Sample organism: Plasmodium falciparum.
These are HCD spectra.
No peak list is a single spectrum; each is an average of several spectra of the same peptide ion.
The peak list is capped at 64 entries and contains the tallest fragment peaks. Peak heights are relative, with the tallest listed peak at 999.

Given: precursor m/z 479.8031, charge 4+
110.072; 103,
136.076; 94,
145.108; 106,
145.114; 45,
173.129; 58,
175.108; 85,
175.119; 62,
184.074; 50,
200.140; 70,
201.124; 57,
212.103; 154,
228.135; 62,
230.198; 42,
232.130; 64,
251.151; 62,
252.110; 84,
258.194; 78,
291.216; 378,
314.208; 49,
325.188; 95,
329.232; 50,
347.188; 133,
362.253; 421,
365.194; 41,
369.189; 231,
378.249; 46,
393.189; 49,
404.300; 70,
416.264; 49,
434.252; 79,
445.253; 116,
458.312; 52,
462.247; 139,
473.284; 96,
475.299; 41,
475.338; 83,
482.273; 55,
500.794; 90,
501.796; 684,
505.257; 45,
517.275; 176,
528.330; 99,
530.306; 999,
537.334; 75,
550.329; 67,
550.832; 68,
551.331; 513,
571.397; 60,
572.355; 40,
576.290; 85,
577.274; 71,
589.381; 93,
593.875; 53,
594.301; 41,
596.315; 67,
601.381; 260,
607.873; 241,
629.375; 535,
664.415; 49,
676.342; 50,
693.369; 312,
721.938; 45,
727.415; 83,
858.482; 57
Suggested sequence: (itraq4)-VSNLGK(itraq4)DVIINIAK(itraq4)
Confidence: very strong, 99%
Modified residues: an iTRAQ 4-plex tag on the N-terminus, an iTRAQ 4-plex tag on K6 and an iTRAQ 4-plex tag on K14 | Formula: C78[13C]9H154N21[15N]3O23 | Calculated monoisotopic mass: 1915.1832 Da | Cleavages seen: 8 of 13
Marked peaks:
501.796 → b7²⁺
551.331 → b8²⁺
362.253 → y2
291.216 → y1
607.873 → b9²⁺
445.253 → b3
145.108 → tag ion
589.381 → y4
475.338 → y3
458.312 → y3-NH3
664.415 → b10²⁺
475.299 → prec-H2O⁴⁺
572.355 → y4-NH3